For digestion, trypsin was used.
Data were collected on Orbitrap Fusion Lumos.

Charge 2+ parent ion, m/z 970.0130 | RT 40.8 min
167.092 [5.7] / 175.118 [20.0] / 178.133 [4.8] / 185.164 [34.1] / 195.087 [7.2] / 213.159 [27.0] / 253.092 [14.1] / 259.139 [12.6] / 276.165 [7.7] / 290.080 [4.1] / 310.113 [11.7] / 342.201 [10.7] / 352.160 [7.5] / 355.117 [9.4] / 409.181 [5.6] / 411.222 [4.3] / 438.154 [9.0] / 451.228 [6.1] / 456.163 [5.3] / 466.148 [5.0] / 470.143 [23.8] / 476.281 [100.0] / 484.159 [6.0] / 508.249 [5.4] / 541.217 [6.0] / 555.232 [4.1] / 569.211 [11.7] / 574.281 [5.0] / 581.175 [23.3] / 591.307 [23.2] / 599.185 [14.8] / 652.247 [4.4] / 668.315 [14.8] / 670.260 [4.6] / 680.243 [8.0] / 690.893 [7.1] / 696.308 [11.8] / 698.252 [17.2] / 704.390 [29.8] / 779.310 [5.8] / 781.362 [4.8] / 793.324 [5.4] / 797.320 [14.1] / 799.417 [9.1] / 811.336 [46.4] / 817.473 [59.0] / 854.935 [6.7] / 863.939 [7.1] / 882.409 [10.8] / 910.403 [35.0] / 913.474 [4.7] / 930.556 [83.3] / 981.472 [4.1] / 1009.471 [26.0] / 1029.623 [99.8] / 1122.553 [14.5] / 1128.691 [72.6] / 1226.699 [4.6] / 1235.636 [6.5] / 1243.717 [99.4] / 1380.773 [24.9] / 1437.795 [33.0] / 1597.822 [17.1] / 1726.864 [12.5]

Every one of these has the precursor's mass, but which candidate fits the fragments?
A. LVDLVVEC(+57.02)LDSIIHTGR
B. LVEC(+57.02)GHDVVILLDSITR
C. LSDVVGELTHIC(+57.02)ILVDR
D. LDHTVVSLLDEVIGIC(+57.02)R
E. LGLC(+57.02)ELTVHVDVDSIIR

Choose B, LVEC(+57.02)GHDVVILLDSITR.

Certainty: 0.99
Annotated peaks:
m/z 167.092: int(GH-CO)
m/z 175.118: y1
m/z 185.164: a2
m/z 195.087: int(GH)
m/z 213.159: b2
m/z 253.092: int(HD)
m/z 259.139: y2-NH3
m/z 276.165: y2
m/z 290.080: int(EC(+57.02))
m/z 310.113: int(GHD)
m/z 342.201: b3
m/z 352.160: int(HDV)
m/z 355.117: int(C(+57.02)GH)
m/z 409.181: int(GHDV)
m/z 451.228: int(HDVV)
m/z 470.143: int(C(+57.02)GHD)
m/z 476.281: y4
m/z 484.159: int(EC(+57.02)GH)
m/z 574.281: y5-NH3
m/z 591.307: y5
m/z 668.315: a6
m/z 690.893: y12^2
m/z 696.308: b6
m/z 704.390: y6
m/z 793.324: b7-H2O
m/z 799.417: y14^2
m/z 811.336: b7
m/z 817.473: y7
m/z 854.935: y15-H2O^2
m/z 863.939: y15^2
m/z 882.409: a8
m/z 910.403: b8
m/z 913.474: y16^2
m/z 930.556: y8
m/z 981.472: a9
m/z 1009.471: b9
m/z 1029.623: y9
m/z 1122.553: b10
m/z 1128.691: y10
m/z 1226.699: y11-NH3
m/z 1235.636: b11
m/z 1243.717: y11
m/z 1380.773: y12
m/z 1437.795: y13
m/z 1597.822: y14
m/z 1726.864: y15